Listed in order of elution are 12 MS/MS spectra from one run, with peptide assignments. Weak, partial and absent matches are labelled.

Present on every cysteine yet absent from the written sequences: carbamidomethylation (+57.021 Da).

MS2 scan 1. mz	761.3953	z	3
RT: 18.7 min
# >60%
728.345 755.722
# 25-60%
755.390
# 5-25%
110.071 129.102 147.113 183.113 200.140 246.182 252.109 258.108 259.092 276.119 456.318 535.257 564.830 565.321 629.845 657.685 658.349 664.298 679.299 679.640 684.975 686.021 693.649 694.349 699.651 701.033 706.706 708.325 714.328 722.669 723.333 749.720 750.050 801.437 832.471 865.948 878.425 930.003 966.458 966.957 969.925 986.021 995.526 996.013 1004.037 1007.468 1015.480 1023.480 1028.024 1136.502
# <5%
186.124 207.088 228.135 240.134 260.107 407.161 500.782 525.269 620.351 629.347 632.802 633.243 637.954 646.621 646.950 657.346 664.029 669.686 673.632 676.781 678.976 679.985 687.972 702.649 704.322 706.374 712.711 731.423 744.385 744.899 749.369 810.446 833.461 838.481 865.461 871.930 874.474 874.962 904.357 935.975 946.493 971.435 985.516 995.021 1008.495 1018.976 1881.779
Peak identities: none made
Best match: none found

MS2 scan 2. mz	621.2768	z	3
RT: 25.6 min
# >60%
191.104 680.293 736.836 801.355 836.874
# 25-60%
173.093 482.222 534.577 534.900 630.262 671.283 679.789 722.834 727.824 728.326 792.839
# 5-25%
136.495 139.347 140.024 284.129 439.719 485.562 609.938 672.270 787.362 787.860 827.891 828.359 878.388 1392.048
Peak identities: none made
Best match: unknown

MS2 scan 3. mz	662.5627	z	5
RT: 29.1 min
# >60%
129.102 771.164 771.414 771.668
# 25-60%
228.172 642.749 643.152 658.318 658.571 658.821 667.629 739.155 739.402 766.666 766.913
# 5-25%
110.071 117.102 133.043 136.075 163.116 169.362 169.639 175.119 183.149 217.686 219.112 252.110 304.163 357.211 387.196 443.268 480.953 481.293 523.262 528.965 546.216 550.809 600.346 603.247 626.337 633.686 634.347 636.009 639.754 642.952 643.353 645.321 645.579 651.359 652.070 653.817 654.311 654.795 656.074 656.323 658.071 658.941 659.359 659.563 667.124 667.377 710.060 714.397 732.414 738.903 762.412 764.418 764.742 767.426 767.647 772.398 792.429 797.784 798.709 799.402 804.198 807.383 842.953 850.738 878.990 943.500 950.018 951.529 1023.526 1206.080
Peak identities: none made
Best match: unknown

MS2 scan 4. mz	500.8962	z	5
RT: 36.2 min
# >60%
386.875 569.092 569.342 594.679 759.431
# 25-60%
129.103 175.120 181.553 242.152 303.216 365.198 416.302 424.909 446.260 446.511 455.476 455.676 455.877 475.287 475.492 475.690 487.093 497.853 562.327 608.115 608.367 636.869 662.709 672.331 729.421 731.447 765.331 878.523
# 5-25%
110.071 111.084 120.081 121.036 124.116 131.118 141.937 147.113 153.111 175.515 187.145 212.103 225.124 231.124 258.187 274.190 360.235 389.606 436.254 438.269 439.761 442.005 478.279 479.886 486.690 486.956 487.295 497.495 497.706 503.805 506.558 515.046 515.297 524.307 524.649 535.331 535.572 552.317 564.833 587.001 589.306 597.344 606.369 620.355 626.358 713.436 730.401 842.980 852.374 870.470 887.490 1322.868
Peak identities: none made
Best match: no peptide assigned

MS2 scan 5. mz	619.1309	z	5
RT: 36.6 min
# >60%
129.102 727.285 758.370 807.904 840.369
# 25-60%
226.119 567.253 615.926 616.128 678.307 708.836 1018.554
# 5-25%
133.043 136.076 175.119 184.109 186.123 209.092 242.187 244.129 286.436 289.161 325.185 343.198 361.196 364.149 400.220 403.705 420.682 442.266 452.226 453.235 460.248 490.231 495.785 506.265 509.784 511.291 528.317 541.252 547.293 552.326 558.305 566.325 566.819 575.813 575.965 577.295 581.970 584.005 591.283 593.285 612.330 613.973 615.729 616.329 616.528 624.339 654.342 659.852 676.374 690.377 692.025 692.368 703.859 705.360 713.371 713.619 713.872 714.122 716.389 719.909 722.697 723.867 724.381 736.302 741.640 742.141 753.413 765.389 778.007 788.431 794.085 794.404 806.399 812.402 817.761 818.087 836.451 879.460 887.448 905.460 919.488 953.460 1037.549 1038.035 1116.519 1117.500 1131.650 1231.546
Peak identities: none made
Best match: not identified

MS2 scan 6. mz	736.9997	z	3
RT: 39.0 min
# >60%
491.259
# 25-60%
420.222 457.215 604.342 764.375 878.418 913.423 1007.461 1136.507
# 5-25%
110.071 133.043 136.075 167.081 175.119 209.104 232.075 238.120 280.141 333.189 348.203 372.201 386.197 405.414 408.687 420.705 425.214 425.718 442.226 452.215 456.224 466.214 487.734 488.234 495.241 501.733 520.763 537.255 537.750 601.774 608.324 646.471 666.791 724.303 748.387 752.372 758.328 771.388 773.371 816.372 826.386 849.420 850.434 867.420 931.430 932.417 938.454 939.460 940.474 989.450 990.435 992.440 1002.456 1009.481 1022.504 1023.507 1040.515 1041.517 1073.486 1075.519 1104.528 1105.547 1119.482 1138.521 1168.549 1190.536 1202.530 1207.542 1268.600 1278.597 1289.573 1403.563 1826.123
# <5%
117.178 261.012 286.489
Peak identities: none made
Best match: none found
Some peaks fit a peptide that may have been co-isolated: AHASPFSGALTPSAPPGPEM(+15.99)NR, charge 3, m/z 736.69; its peaks: 175.119 y1+, 209.104 b2+, 280.141 b3+, 816.372 y7+, 826.386 b9+, 913.423 y8+, 1040.515 b11+, 1168.549 y11+

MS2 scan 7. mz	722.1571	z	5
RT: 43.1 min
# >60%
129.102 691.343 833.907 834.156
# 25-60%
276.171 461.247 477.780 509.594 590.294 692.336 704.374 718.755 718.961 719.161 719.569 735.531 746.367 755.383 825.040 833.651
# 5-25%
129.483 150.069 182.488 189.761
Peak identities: none made
Best match: none found

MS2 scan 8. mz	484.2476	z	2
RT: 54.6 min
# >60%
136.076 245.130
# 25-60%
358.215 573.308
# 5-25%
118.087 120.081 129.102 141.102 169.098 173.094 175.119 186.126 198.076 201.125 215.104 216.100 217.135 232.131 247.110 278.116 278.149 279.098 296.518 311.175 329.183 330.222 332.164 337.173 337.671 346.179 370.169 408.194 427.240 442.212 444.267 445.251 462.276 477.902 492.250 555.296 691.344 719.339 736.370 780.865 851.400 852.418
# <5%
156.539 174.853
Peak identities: none made
Best match: unidentified

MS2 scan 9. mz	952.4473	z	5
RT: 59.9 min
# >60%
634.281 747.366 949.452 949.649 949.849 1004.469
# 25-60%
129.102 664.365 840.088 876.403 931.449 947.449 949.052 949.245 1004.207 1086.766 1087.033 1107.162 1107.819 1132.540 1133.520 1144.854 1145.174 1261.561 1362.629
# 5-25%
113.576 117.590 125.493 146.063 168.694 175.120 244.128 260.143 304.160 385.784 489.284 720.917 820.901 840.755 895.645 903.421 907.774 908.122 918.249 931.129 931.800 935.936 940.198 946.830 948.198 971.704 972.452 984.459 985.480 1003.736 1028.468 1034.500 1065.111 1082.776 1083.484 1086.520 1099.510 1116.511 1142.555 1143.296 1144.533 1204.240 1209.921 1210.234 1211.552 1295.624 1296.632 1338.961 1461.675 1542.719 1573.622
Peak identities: none made
Best match: no confident match

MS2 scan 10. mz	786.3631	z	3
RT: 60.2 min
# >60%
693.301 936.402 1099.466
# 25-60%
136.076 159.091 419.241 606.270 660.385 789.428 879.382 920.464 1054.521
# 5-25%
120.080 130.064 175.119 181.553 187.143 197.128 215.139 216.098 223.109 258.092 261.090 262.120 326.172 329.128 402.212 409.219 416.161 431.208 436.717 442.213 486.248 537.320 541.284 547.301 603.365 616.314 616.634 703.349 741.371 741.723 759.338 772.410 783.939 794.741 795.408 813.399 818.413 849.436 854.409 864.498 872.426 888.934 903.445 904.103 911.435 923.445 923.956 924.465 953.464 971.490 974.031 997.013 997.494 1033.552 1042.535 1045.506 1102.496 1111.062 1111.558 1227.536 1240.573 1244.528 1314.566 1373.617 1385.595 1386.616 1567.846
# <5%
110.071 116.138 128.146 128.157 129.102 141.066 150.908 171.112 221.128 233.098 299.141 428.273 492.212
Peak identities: none made
Best match: no peptide assigned
Some peaks fit a peptide that may have been co-isolated: LTESPCALVASQYGWSGNMER, charge 3, m/z 786.03; its peaks: 175.119 y1+, 215.139 b2+, 606.270 y5+, 693.301 y6+, 759.338 b7+, 879.382 y7+, 936.402 y8+, 971.490 b9+, 1099.466 y9+, 1385.595 y12+

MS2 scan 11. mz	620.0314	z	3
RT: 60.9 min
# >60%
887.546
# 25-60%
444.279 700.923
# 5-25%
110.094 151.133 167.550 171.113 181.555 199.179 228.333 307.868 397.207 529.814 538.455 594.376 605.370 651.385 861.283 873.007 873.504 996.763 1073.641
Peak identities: none made
Best match: no reliable match

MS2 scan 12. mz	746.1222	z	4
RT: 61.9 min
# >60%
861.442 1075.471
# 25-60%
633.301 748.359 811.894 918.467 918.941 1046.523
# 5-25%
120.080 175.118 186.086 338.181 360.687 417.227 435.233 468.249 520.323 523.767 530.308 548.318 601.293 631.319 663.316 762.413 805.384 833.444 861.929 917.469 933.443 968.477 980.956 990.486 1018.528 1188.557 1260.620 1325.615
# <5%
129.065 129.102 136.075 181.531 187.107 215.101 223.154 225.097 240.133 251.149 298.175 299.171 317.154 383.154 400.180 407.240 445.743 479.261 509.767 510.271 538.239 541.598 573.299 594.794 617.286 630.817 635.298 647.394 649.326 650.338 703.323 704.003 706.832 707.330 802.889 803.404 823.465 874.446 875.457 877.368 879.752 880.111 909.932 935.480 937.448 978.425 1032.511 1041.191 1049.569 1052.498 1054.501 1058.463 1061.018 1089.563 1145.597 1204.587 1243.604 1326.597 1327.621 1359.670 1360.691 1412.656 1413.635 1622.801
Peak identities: none made
Best match: unassigned

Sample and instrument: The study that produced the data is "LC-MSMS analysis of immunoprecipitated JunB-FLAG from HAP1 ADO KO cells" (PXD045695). The specimen is from Homo sapiens. Recorded for this sample: strain: HAP1; material: cells; genotype: ADO knockout, transfected with JUNB-FLAG plasmid; health: chronic myelogenous leukemia derived cell line; treatment: non-targeting control siRNA; dose: 25 nM siRNA; medium: IMDM; extract: JUNB-FLAG immunoprecipitation (Flag-Trap), Arg-C digest. Instrument used: Orbitrap Eclipse. Fragmentation used: HCD.